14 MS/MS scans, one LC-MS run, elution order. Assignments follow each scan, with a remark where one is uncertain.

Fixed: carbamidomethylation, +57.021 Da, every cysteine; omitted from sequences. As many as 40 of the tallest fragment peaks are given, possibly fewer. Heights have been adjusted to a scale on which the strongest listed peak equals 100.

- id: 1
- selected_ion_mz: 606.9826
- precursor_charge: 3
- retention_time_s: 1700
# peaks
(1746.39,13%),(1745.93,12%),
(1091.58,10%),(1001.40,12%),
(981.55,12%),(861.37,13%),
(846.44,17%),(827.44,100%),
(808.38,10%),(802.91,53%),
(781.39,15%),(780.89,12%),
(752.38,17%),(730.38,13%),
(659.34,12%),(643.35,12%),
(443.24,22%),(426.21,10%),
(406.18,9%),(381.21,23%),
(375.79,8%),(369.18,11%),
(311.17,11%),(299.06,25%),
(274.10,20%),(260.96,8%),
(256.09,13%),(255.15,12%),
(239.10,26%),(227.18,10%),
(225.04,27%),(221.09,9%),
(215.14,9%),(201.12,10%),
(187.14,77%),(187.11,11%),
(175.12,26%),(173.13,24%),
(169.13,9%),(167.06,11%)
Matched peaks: 175.12 = y1 +R; 846.44 = y8; 752.38 = y14^2; 802.91 = y15^2 +T; 215.14 = b2 +TI; 255.15 = y2-NH3; 369.18 = y4-NH3; 187.14 = a2; 311.17 = int(PVGG)
Candidates, best first:
* TITGETDRVYTPVGGPR: 90%
Explained intensity: 31%
Protein: Glucose-6-phosphate 1-epimerase (MMYC01_200241, A0A175WHA3)
Measured neutral mass: 1817.926 Da

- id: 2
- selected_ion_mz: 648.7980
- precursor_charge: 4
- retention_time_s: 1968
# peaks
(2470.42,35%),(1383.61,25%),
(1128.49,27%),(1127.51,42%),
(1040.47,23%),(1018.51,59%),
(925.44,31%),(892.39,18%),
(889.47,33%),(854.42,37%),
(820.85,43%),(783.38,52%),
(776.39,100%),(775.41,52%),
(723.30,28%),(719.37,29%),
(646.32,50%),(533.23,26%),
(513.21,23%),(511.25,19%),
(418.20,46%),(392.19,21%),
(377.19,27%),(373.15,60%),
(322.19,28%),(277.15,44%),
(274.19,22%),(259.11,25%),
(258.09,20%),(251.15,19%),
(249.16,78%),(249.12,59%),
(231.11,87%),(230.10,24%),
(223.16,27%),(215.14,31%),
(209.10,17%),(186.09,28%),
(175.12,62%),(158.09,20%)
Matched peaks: 175.12 = y1 +R; 418.20 = y3 +NE; 533.23 = y4 +D; 646.32 = y5 +L; 783.38 = y6 +H; 392.19 = y6^2; 854.42 = y7 +A; 925.44 = y8 +A; 1040.47 = y9 +D; 1127.51 = y10 +S; 1383.61 = y13 +GQA; 820.85 = y15^2 +PC; 158.09 = y1-NH3; 259.11 = b2-H2O; 373.15 = b3-H2O; 249.12 = a2; 186.09 = int(NA); 209.10 = int(AH); 223.16 = int(HL-CO); 230.10 = int(PC-CO); 251.15 = int(HL); 258.09 = int(PC); 322.19 = int(AHL); 377.19 = int(PAAH)
Candidates, best first:
* EFNAPAAHLPCGQASDAAHLDNER picked at isotope +1: 90%
Explained intensity: 54%
Protein: Di- and tripeptidase DUG2 (MMYC01_202502, A0A175WDD8)
Measured neutral mass: 2591.163 Da (M+1 peak)

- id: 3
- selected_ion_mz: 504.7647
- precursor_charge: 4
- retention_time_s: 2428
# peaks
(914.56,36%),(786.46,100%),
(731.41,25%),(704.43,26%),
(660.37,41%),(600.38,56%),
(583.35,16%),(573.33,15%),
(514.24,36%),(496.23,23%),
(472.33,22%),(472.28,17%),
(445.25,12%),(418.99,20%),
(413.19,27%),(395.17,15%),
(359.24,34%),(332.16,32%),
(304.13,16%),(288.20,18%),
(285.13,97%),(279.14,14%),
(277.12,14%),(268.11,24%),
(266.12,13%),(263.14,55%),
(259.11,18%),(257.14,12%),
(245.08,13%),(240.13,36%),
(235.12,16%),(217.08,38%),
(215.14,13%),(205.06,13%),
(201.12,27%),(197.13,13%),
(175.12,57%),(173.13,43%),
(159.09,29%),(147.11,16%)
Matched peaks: 175.12 = y1 +R; 288.20 = y2 +I; 359.24 = y3 +A; 472.33 = y4 +L; 600.38 = y5 +Q; 786.46 = y6 +W; 914.56 = y7 +K; 285.13 = b2 +FH; 413.19 = b3 +Q; 514.24 = b4 +T; 583.35 = y5-NH3; 496.23 = b4-H2O; 257.14 = a2; 197.13 = int(TI-H2O); 215.14 = int(TI); 217.08 = int(TD); 245.08 = int(DE); 266.12 = int(HQ); 159.09 = imm(W)
Candidates, best first:
* FHQTITDEEKWQLAIR picked at isotope +1: 99%
Explained intensity: 57%
Protein: Isopenicillin N synthase (MMYC01_200574, A0A175WGJ3)
Measured neutral mass: 2015.030 Da (M+1 peak)

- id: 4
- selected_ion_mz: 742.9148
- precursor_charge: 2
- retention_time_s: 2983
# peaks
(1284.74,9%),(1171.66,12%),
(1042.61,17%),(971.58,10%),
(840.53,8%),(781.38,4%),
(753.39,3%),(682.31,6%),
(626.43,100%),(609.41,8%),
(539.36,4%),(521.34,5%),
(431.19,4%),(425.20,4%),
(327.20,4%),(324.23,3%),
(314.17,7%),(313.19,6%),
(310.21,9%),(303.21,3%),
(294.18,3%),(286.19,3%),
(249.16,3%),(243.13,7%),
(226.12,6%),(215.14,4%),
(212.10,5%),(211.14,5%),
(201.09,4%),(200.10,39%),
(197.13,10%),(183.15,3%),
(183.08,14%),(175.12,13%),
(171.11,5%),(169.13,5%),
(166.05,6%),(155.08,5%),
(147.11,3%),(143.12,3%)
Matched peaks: 175.12 = y1 +R; 303.21 = y2 +K; 626.43 = y5 +PLI; 840.53 = y7 +VD; 971.58 = y8 +M; 1042.61 = y9 +A; 1171.66 = y10 +E; 1284.74 = y11 +L; 200.10 = b2 +AQ; 313.19 = b3 +L; 286.19 = y2-NH3; 609.41 = y5-NH3; 183.08 = b2-NH3; 183.15 = int(PL-CO); 201.09 = int(EA); 211.14 = int(PL); 215.14 = int(LE-CO); 243.13 = int(LE); 314.17 = int(LEA); 324.23 = int(PLI)
Candidates, best first:
* AQLEAMVDPLIKR picked at isotope +1: 90%
Explained intensity: 74%
Protein: Iron-sulfur cluster biogenesis chaperone, mitochondrial (MMYC01_204400, A0A175WA11)
Measured neutral mass: 1483.815 Da (M+1 peak)

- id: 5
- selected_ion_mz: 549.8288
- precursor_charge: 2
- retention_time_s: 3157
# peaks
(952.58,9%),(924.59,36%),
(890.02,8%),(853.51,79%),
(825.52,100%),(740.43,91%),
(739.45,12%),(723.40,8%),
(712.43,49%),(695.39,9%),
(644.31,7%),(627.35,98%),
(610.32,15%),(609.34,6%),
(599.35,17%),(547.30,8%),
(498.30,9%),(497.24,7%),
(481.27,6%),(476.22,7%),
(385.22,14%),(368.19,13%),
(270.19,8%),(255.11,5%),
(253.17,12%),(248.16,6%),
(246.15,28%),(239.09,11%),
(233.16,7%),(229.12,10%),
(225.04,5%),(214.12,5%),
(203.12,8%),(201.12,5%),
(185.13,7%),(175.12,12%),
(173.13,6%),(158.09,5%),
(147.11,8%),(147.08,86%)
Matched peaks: 147.08 = y1 +Q; 246.15 = y2 +V; 270.19 = b2 +LR; 385.22 = b3 +D; 498.30 = b4 +I; 627.35 = b5 +E; 740.43 = b6 +L; 853.51 = b7 +L; 952.58 = b8 +V; 229.12 = y2-NH3; 253.17 = b2-NH3; 368.19 = b3-NH3; 481.27 = b4-NH3; 609.34 = b5-H2O; 610.32 = b5-NH3; 723.40 = b6-NH3; 599.35 = a5; 712.43 = a6; 825.52 = a7; 924.59 = a8
Candidates, best first:
* LRDIELLVQ: 99%
Explained intensity: 82%
Protein: Microtubule integrity protein mal3 (MMYC01_207854, A0A175W071)
Measured neutral mass: 1097.643 Da

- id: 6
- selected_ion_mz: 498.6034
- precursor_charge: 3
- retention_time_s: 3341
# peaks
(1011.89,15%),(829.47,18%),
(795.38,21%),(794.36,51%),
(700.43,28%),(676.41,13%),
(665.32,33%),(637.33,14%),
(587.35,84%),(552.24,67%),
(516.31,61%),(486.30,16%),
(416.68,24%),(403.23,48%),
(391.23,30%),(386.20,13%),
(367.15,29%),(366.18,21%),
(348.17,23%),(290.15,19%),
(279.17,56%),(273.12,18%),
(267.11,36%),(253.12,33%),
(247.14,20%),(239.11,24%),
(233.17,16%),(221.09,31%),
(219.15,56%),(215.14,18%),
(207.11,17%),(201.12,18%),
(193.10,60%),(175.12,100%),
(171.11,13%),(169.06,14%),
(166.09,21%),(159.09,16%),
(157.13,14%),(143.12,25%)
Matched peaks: 175.12 = y1 +R; 290.15 = y2 +D; 403.23 = y3 +L; 516.31 = y4 +L; 587.35 = y5 +A; 700.43 = y6 +L; 829.47 = y7 +E; 267.11 = b2 +HE; 366.18 = b3 +V; 552.24 = b5 +EG; 665.32 = b6 +I; 794.36 = b7 +E; 273.12 = y2-NH3; 386.20 = y3-NH3; 348.17 = b3-H2O; 239.11 = a2; 637.33 = a6; 143.12 = int(GI-CO); 171.11 = int(GI)
Candidates, best first:
* HEVEGIELALLDR: 99%
Explained intensity: 56%
Protein: glycine--tRNA ligase (MMYC01_209174, A0A175VUI8)
Measured neutral mass: 1492.788 Da

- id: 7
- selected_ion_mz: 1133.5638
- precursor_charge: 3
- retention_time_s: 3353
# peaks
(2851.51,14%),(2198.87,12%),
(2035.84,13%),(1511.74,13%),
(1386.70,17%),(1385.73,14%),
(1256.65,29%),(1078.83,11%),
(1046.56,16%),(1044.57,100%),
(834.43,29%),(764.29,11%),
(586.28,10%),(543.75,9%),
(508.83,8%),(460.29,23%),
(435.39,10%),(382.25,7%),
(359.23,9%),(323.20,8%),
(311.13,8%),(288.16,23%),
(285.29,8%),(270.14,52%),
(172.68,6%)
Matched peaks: 460.29 = y4; 834.43 = y8; 1044.57 = y10 +PL; 1256.65 = y12 +PD; 288.16 = b3 +SSI; 270.14 = b3-H2O
Candidates, best first:
* SSIVPGSENSGSGVGNLVQKDEPDPLGTTDSVVR picked at isotope +1: 60%
* other: 40%
Measured neutral mass: 3397.670 Da (M+1 peak)

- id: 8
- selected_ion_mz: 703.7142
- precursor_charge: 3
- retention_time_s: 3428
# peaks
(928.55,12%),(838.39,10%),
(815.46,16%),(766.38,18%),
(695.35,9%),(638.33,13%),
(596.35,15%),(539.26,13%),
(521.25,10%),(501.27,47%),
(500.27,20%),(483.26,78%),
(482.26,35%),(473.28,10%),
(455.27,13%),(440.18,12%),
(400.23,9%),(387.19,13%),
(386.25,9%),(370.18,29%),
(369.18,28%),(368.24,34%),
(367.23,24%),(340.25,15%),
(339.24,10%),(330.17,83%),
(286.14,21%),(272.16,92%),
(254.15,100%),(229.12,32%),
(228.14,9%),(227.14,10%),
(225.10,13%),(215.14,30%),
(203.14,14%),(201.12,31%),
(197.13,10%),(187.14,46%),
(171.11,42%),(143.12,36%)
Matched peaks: 815.46 = y8; 928.55 = y9 +L; 225.10 = b2 +SH; 539.26 = b5 +NTV; 638.33 = b6 +V; 695.35 = b7 +G; 766.38 = b8 +A; 521.25 = b5-H2O
Candidates, best first:
* SHNTVVGAAGSSILNAEAAVLK: 90%
Explained intensity: 10%
Protein: Aspartate-semialdehyde dehydrogenase (MMYC01_207305, A0A175VYF7)
Measured neutral mass: 2108.121 Da

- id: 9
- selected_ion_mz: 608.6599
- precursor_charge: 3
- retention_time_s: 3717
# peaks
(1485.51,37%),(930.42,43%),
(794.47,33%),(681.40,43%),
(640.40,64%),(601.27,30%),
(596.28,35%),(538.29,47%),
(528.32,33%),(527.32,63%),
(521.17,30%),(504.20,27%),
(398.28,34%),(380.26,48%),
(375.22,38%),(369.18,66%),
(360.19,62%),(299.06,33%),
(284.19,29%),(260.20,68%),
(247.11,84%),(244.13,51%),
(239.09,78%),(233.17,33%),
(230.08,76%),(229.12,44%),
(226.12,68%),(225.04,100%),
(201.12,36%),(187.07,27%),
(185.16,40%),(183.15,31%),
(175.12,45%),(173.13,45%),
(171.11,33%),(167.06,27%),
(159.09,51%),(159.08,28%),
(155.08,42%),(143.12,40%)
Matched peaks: 260.20 = y2 +KL; 375.22 = y3 +D; 538.29 = y4 +Y; 930.42 = y7 +DNY; 171.11 = b2 +GL; 398.28 = b4 +KV; 527.32 = b5 +E; 640.40 = b6 +I; 794.47 = b8 +PG; 380.26 = b4-H2O; 143.12 = a2; 369.18 = int(PGVD)
Candidates, best first:
* GLKVEIPGVDNYYDKL picked at isotope +1: 99%
Explained intensity: 31%
Protein: Elongation factor 2 (MMYC01_204380, A0A175W8E2)
Measured neutral mass: 1822.958 Da (M+1 peak)

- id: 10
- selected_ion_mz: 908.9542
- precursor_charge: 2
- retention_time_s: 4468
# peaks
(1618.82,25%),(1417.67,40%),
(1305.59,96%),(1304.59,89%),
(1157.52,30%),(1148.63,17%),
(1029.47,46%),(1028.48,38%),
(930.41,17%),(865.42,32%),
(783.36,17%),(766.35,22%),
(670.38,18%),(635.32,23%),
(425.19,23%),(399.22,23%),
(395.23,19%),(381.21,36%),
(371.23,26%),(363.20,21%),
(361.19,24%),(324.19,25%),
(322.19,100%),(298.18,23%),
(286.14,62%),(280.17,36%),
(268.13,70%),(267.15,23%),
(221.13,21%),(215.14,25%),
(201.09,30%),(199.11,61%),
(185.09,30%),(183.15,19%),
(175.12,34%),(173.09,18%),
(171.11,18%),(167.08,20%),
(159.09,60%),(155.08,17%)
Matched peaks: 175.12 = y1 +R; 322.19 = y2 +F; 766.35 = y6; 865.42 = y7 +V; 1028.48 = y8 +Y; 1157.52 = y9 +E; 1304.59 = y10 +F; 1417.67 = y11 +I; 199.11 = b2 +TP; 286.14 = b3 +S; 399.22 = b4 +L; 268.13 = b3-H2O; 381.21 = b4-H2O; 171.11 = a2; 371.23 = a4; 167.08 = int(PS-H2O); 185.09 = int(PS); 280.17 = int(PSL-H2O); 298.18 = int(PSL); 1305.59 = y10 13C
Candidates, best first:
* TPSLIFEYVNNTDFR picked at isotope +1: 99%
Explained intensity: 65%
Protein: Casein kinase II subunit alpha (MMYC01_200651, A0A175WGQ9)
Measured neutral mass: 1815.894 Da (M+1 peak)

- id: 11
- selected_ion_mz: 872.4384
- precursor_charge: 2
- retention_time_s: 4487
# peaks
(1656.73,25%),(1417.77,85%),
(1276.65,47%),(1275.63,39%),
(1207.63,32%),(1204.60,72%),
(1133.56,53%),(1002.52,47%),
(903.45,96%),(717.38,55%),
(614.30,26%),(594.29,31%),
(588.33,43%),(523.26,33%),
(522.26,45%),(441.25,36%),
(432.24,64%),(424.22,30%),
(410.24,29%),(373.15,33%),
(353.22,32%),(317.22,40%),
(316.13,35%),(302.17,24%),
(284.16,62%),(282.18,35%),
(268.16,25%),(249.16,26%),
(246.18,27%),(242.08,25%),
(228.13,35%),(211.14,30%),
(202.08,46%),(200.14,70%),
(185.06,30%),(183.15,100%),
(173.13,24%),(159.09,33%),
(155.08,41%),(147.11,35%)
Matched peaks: 147.11 = y1 +K; 246.18 = y2 +V; 317.22 = y3 +A; 432.24 = y4 +D; 588.33 = y6 +GV; 717.38 = y7 +E; 903.45 = y8 +W; 1002.52 = y9 +V; 1133.56 = y10 +M; 1204.60 = y11 +A; 1275.63 = y12 +A; 202.08 = b2 +NS; 185.06 = b2-NH3; 242.08 = b3-NH3; 522.26 = b6-H2O; 594.29 = b7-NH3; 155.08 = int(GP); 183.15 = int(PI-CO); 211.14 = int(PI); 268.16 = int(GPI); 282.18 = int(PIA); 316.13 = int(WE); 353.22 = int(PIAA); 373.15 = int(WEG); 159.09 = imm(W)
Candidates, best first:
* NSGPIAAMVWEGVDAVK: 99%
Explained intensity: 66%
Protein: Nucleoside diphosphate kinase (MMYC01_204891, A0A175VZ89)
Measured neutral mass: 1742.862 Da

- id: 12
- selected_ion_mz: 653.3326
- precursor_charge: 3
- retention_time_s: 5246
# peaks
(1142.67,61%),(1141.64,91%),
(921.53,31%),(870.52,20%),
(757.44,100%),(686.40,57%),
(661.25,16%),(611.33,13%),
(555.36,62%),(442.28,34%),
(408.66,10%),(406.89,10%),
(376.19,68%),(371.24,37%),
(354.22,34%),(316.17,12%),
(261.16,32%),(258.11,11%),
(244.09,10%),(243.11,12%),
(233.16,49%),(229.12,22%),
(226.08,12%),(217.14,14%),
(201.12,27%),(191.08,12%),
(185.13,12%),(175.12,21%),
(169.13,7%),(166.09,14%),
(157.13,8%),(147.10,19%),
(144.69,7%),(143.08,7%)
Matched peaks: 175.12 = y1 +R; 371.24 = y3 +PV; 442.28 = y4 +A; 555.36 = y5 +L; 686.40 = y6 +M; 757.44 = y7 +A; 870.52 = y8 +L; 661.25 = b6; 354.22 = y3-NH3; 191.08 = a2; 157.13 = int(AL-CO); 185.13 = int(AL); 201.12 = int(LD-CO); 229.12 = int(LD); 243.11 = int(NQ); 244.09 = int(DQ); 258.11 = int(QE); 316.17 = int(LAM)
Candidates, best first:
* SMNQEALDQALAMLAPVR: 90%
Explained intensity: 53%
Protein: Omega-hydroxypalmitate O-feruloyl transferase (MMYC01_204046, A0A175VTY6)
Measured neutral mass: 1956.976 Da

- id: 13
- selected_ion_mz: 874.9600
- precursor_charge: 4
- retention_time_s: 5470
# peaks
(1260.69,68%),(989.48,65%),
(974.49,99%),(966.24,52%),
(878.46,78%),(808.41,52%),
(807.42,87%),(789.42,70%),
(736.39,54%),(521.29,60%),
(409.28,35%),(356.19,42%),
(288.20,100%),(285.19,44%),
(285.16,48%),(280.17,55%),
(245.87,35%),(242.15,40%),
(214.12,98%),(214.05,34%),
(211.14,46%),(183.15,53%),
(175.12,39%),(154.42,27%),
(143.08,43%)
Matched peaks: 521.29 = y5; 736.39 = y7 +NT; 807.42 = y8 +A; 878.46 = y9 +A; 143.08 = b2 +AA; 214.12 = b3 +A; 285.16 = b4 +A; 356.19 = b5 +A; 789.42 = y8-H2O; 989.48 = y10-NH3; 183.15 = int(PI-CO); 211.14 = int(PI); 242.15 = int(LQ)
Candidates, best first:
* AAAAAVQVLHDMSQPISLTDTAALLQAANTSLSSK picked at isotope +2: 60%
* other: 40%
Measured neutral mass: 3495.811 Da (M+2 peak)

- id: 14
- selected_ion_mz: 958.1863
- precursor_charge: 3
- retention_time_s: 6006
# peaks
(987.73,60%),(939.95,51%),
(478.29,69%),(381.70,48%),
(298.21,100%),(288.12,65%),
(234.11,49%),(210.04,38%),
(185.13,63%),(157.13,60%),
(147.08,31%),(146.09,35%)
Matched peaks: 478.29 = y3 +FRR; 185.13 = b2 +AL; 298.21 = b3 +L; 157.13 = a2
Candidates, best first:
* ALLLSDIGGVCLATPEGALLELADFRR picked at isotope +2: 60%
* other: 40%
Measured neutral mass: 2871.537 Da (M+2 peak)

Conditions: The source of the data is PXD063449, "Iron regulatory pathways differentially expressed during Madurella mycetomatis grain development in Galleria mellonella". organism=Madurella mycetomatis. Sample details: strain: MM55; material: mycelia; treatment: iron limitation; time: 7 days; medium: iron-deplete yeast nitrogen base with glucose and glutamine, pH 6.5; extract: SDS lysate, FASP tryptic digest. The peptides result from digestion with trypsin. The mass spectrometer used was Q Exactive, with HCD as the fragmentation method.